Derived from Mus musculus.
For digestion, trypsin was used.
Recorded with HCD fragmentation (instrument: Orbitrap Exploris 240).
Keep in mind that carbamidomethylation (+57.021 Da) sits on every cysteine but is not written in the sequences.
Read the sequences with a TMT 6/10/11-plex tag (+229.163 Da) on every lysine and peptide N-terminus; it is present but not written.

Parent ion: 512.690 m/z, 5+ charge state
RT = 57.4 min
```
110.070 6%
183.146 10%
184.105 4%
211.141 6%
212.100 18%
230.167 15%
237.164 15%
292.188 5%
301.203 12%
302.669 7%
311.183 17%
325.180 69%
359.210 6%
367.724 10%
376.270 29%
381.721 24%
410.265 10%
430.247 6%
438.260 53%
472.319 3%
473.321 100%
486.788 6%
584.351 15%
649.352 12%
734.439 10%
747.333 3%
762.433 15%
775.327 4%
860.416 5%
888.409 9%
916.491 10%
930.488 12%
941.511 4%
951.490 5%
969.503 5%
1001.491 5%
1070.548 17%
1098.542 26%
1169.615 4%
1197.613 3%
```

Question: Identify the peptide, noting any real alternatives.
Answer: AHPNLPILIRECSEVQPK, probability 99%

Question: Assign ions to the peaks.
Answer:
376.270 y1+ +K
473.321 y2+ +P
237.164 y2++
301.203 b1+ +A
438.260 b2+ +H
649.352 b4+ +PN
325.180 b4++
762.433 b5+ +L
381.721 b5++
430.247 b6++ +P
486.788 b7++ +I
930.488 b14++
584.351 y3-NH3+
410.265 a2+
734.439 a5+
183.146 int. LP-CO
184.105 int. PN-CO
211.141 int. LP
212.100 int. PN
110.070 Imm-H
230.167 whole tag